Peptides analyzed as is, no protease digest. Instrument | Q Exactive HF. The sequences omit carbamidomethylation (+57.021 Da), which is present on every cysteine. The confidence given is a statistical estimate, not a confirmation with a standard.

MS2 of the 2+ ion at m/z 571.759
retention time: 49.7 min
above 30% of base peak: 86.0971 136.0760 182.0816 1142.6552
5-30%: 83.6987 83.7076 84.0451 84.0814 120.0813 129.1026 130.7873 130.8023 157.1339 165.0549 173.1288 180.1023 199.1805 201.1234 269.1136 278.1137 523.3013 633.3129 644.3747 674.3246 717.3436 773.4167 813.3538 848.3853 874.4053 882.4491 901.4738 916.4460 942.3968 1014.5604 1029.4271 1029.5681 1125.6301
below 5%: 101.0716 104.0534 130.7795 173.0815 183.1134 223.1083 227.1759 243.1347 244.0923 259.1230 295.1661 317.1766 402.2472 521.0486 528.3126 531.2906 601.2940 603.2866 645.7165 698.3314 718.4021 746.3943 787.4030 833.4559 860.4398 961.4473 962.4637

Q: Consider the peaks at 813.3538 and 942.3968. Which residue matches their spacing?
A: A difference of 129.0430 is observed; it matches glutamate (E), residue mass 129.0426.

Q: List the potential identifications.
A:
- LSEDRWSSY (confidence 99%)

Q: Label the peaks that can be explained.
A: 182.0816 y1, 269.1136 y2, 698.3314 y5, 813.3538 y6, 942.3968 y7, 1029.4271 y8, 201.1234 b2, 601.2940 b5, 874.4053 b7, 961.4473 b8, 183.1134 b2-H2O, 173.1288 a2, 84.0451 imm. E-H2O, 86.0971 imm. L/I, 136.0760 imm. Y